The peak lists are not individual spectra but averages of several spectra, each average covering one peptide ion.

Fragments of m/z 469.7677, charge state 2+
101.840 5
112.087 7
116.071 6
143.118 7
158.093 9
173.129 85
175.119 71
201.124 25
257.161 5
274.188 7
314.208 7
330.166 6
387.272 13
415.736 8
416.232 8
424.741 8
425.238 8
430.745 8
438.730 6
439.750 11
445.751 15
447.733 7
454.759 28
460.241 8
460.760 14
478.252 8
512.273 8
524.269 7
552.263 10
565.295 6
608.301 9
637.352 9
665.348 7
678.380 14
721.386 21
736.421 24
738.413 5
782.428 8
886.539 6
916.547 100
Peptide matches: {"SILSELVR with a sodium ion in place of a proton (+21.982 Da) (unlocalised)": "firm, 99%"}
Organism: Escherichia coli
Fragment ions:
m/z 112.087: imm R-NH3
m/z 158.093: y(1)-NH3
m/z 173.129: a(2)
m/z 175.119: y(1)
m/z 201.124: b(2)
m/z 257.161: y(2)-NH3
m/z 274.188: y(2)
m/z 314.208: b(3)
m/z 387.272: y(3)
m/z 460.760: prec-H2O(2+)
m/z 524.269: a(5)
m/z 552.263: b(5)
m/z 608.301: y(5)-NH3
m/z 637.352: a(6)
m/z 665.348: b(6)
m/z 721.386: y(6)-NH3
m/z 738.413: y(6)

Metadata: Biological source: Escherichia coli. Dissociation method: HCD.